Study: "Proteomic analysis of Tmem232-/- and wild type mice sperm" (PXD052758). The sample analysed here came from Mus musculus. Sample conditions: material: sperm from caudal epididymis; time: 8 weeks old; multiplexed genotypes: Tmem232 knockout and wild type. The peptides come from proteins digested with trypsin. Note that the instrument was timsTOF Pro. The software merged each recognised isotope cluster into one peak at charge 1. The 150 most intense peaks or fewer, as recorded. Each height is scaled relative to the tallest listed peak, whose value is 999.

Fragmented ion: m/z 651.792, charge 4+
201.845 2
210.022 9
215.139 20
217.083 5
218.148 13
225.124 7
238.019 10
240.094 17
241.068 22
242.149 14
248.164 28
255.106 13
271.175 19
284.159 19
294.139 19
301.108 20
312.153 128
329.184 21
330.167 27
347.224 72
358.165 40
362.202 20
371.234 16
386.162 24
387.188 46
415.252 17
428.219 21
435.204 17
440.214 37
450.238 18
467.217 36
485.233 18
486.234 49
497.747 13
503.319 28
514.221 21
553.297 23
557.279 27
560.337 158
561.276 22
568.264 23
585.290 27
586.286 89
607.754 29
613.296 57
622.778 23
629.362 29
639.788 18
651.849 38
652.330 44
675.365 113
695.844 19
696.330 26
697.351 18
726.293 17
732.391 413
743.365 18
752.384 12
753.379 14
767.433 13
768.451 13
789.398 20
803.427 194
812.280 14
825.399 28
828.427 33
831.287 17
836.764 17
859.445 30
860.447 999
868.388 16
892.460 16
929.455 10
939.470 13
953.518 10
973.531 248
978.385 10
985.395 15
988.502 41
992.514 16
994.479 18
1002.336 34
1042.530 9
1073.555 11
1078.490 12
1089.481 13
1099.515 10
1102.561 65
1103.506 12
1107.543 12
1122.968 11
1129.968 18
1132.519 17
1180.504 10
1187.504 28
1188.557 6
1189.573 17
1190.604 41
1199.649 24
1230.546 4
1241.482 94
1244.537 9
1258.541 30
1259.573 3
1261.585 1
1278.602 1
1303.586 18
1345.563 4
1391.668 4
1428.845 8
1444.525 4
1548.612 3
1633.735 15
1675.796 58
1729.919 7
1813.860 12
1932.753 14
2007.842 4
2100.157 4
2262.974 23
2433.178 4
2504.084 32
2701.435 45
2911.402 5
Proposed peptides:
  VN[+0.9840]KEC[+57.0215]C[+57.0215]HGDLLEC[+57.0215]ADDRAELAK (prob. 30%)
Observed mass: 2603.139 Da
Labelled peaks: y15 = 1675.80 | y9-NH3 2+ = 486.23 | y9 = 988.50 | b10 2+ = 607.75 | y12 2+ = 695.84 | y8-H2O 2+ = 450.24 | y13-H2O 2+ = 743.37 | y2 = 218.15 | y13 2+ = 752.38 | y19-NH3 2+ = 1122.97 | y21-NH3 2+ = 1244.54 | y11-H2O = 1259.57